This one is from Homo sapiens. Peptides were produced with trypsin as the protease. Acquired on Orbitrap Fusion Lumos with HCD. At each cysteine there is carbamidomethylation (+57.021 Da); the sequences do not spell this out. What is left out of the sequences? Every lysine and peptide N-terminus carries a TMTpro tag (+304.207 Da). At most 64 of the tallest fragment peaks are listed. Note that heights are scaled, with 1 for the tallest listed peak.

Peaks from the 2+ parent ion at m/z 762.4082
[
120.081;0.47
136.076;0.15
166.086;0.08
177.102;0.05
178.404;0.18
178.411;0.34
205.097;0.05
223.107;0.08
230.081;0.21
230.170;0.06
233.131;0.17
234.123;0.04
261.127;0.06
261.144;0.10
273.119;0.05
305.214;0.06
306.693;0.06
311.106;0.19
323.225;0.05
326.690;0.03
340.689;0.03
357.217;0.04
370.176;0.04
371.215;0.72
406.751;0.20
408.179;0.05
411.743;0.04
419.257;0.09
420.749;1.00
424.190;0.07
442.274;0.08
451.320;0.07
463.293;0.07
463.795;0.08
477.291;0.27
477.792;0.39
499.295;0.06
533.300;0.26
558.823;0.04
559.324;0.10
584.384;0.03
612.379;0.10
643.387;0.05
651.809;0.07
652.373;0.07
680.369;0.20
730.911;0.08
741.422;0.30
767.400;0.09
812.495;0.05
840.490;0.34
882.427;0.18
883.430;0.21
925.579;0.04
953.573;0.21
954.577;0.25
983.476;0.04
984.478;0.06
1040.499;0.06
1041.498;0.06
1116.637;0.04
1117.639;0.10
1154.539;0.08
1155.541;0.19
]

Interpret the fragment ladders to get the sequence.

A neutral mass of 1522.802 Da follows from the precursor at m/z 762.4082 with charge 2+.

b-ion ladder, read starting at the N-terminus, from a single proton (1.007):
b1 442.274: +441.267 = H with the terminal +304.21
b2 499.295: +57.021 = G
b3 612.379: +113.084 = L/I
b4 741.422: +129.043 = E
b5 840.490: +99.068 = V
b6 953.573: +113.083 = L/I
b7 1116.637: +163.064 = Y
Step from the final b ion to the whole peptide (MH+ - H2O): 389.16 = a stretch that the mass alone does not identify

That gives HGLEVLY<389.16>; these steps do not settle the rest. L stands for leucine or isoleucine, which have the same mass.

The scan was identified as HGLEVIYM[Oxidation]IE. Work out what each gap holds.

The gap of 389.16 is M[Oxidation]IE, calculated 389.162.
Its calculated mass is 1522.803 Da, and the precursor gives 1522.802.

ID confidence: secure, 99%
Fragment matches: 261.14 (y2); 408.18 (y3); 442.27 (b1); 499.30 (b2); 612.38 (b3); 741.42 (b4); 840.49 (b5); 420.75 (b5^2); 953.57 (b6); 477.29 (b6^2); 1116.64 (b7); 558.82 (b7^2); 411.74 (b5-18^2); 584.38 (a3); 812.50 (a5); 925.58 (a6); 424.19 (internal-IYM[Oxidation]); 136.08 (Y immonium); 305.21 (whole tag); 954.58 (b6 M+1)